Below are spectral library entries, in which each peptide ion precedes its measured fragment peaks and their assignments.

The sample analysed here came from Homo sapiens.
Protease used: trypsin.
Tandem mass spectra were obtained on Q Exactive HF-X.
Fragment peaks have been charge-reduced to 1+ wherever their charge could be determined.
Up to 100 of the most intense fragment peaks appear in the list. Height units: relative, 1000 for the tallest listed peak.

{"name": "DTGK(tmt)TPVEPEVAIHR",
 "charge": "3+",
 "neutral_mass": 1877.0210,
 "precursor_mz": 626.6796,
 "peaks": [[101.071, 35], [102.055, 60, "Imm-E"], [110.072, 312, "Imm-H"], [112.087, 24, "Imm-R-NH3"], [115.087, 44], [116.071, 21], [120.081, 120], [133.043, 45], [136.076, 83], [144.066, 55], [144.077, 30], [155.126, 30], [156.124, 38], [158.093, 36, "y1-NH3"], [158.136, 21], [169.134, 205], [171.077, 26], [172.072, 27], [173.150, 70], [175.119, 253, "y1"], [175.157, 27], [176.160, 51], [181.098, 26], [186.153, 52], [188.160, 57], [189.088, 81, "a2"], [197.129, 120], [199.072, 39, "b2-H2O"], [199.108, 81], [201.124, 29], [214.136, 66], [217.083, 53, "b2"], [227.103, 104], [229.167, 29], [230.171, 1000, "cleaved tag"], [248.182, 65], [252.146, 53], [257.162, 71], [273.213, 36], [291.223, 26], [295.152, 83, "y2-NH3"], [312.179, 85, "y2"], [313.244, 53], [315.261, 67], [326.172, 113, "internal PVE"], [330.271, 54], [331.219, 29], [343.256, 79], [345.198, 24], [376.277, 185], [386.260, 34], [397.209, 44, "internal PEVA"], [415.288, 105], [425.263, 46, "y3"], [447.315, 25], [458.282, 85], [459.286, 147], [464.271, 32], [473.330, 88], [488.340, 38], [496.300, 115, "y4"], [498.326, 44, "internal TGK(tmt)-H2O"], [516.338, 99, "internal TGK(tmt)"], [544.368, 21], [551.304, 31], [556.338, 102], [572.327, 25], [574.386, 44], [589.388, 59], [595.369, 197, "y5"], [599.380, 178], [603.368, 52, "a4"], [631.363, 132, "b4"], [687.417, 20], [688.385, 22], [705.419, 22], [714.401, 54, "b5-H2O"], [724.412, 100, "y6"], [732.411, 88, "b5"], [733.402, 68], [758.444, 27], [804.438, 28, "y7-NH3"], [821.466, 544, "y7"], [862.004, 39], [863.009, 46], [900.538, 32, "a7"], [913.512, 34], [928.532, 27, "b7"], [933.500, 24], [950.509, 46, "y8"], [951.511, 55, "y8 M+1"], [968.581, 58], [1049.577, 21, "y9"], [1057.577, 26, "b8"], [1146.632, 71, "y10"], [1224.685, 39], [1233.762, 41], [1406.823, 57], [1720.978, 96], [2348.401, 44]]}
P(correct): 99%

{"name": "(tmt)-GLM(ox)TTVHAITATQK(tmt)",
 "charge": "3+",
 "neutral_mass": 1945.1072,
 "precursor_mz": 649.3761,
 "peaks": [[100.097, 25], [110.071, 880, "Imm-H"], [120.081, 23], [136.076, 51], [155.126, 139], [156.123, 119], [158.130, 90], [158.136, 95], [173.150, 123], [175.119, 54], [175.157, 46], [176.160, 71], [181.109, 37], [186.153, 73], [188.160, 73], [190.054, 21], [209.104, 90], [230.171, 1000, "cleaved tag"], [248.181, 42], [289.208, 21], [304.178, 31], [313.246, 40], [317.203, 45], [372.282, 29, "a2"], [376.276, 334, "y1"], [400.276, 47, "b2"], [479.274, 48], [483.313, 24, "b3-CH4SO"], [487.308, 25, "y2-NH3"], [489.361, 93], [493.271, 80, "b7++"], [496.791, 32], [504.335, 88, "y2"], [512.341, 23], [547.312, 43, "b3"], [584.361, 21, "b4-CH4SO"], [605.383, 126, "y3"], [636.430, 97], [667.399, 46], [676.420, 114, "y4"], [685.409, 86, "b5-CH4SO"], [703.402, 21], [713.387, 74], [731.397, 112, "b5-H2O"], [749.408, 123, "b5"], [756.484, 38], [766.468, 32], [777.468, 192, "y5"], [784.478, 131, "b6-CH4SO"], [789.503, 70], [830.467, 44, "y13++"], [848.476, 181, "b6"], [890.553, 41, "y6"], [891.555, 52], [921.537, 120, "b7-CH4SO"], [935.625, 31], [962.595, 55], [986.538, 116], [990.639, 32], [991.640, 50], [992.644, 59], [993.577, 44], [993.646, 199], [1056.573, 74, "b8"], [1060.747, 36], [1090.742, 97], [1098.647, 22, "y8"], [1137.664, 22], [1148.766, 758], [1174.834, 47], [1176.751, 32], [1188.695, 23], [1202.829, 21], [1263.791, 35], [1290.777, 114], [1291.779, 291], [1331.731, 28], [1331.872, 59], [1348.893, 22], [1374.916, 25], [1445.897, 32], [1446.900, 551], [1505.921, 35], [1803.113, 27], [1921.177, 53], [1959.232, 23], [2078.312, 29], [2081.279, 25], [2191.393, 32], [2209.373, 104], [2237.396, 35], [2262.389, 52], [2267.406, 86], [2280.406, 331], [2284.424, 169], [2286.421, 240], [2421.523, 171], [2437.532, 620], [2440.541, 651], [2466.531, 32]]}
P(correct): 99%